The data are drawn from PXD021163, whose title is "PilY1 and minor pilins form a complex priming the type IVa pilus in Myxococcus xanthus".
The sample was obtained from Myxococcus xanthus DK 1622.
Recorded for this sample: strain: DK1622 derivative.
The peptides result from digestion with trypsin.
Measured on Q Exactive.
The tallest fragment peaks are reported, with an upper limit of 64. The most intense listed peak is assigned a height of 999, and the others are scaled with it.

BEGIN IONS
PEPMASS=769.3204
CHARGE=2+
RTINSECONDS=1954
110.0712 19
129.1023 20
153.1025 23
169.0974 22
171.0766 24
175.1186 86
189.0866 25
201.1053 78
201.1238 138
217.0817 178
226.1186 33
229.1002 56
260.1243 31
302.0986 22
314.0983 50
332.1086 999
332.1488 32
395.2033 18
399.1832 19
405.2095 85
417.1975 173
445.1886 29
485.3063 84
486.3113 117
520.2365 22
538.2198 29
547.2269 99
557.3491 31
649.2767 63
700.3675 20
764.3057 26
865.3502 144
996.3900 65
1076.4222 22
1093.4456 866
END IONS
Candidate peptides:
- TDDIPMTDEDTER, probability 99%
Calculated mass: 1536.6250 Da
Intensity explained: 83%
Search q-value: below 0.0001
Protein: Chromosome segregation protein SMC (MXAN_5580, Q1D0V4)
Position in protein: 453-465
Fragment ions: 175.1186 (y1) | 189.0866 (a2) | 201.1053 (internal-PM-28) | 217.0817 (b2) | 229.1002 (internal-PM) | 314.0983 (b3-18) | 332.1086 (b3) | 405.2095 (y3) | 417.1975 (a4) | 445.1886 (b4) | 520.2365 (y4) | 538.2198 (y9-18^2+) | 547.2269 (y9^2+) | 649.2767 (y5) | 764.3057 (y6) | 865.3502 (y7) | 996.3900 (y8) | 1076.4222 (y9-17) | 1093.4456 (y9)